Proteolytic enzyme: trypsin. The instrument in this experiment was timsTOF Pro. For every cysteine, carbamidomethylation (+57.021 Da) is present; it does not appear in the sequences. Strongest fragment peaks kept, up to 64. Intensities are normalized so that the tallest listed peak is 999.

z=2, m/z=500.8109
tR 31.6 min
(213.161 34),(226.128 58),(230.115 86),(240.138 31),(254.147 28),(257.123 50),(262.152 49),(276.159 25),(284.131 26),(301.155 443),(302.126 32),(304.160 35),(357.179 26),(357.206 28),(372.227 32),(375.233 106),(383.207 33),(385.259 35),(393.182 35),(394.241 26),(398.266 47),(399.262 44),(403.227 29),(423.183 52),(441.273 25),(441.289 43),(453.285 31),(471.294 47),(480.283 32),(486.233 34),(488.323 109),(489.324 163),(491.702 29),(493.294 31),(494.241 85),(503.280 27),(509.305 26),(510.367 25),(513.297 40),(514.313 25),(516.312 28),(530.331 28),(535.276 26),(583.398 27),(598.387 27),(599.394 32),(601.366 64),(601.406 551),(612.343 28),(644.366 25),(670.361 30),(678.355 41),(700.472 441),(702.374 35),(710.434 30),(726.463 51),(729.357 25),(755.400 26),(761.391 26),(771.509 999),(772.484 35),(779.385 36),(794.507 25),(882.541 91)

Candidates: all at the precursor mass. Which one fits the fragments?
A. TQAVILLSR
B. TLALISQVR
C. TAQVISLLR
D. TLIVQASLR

Option A, TQAVILLSR. b and y ions matched in the spectrum: 9 for A, 1 for B, 5 for C and 1 for D.

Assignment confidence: very strong
Fragment annotation: [(771.509, "y7"), (601.406, "y5"), (301.155, "b3"), (700.472, "y6"), (488.323, "y4"), (375.233, "y3"), (882.541, "y8-NH3"), (230.115, "b2"), (262.152, "y2"), (471.294, "y4-NH3"), (441.289, "y8-H2O++"), (513.297, "b5"), (213.161, "internal VI"), (583.398, "y5-H2O")]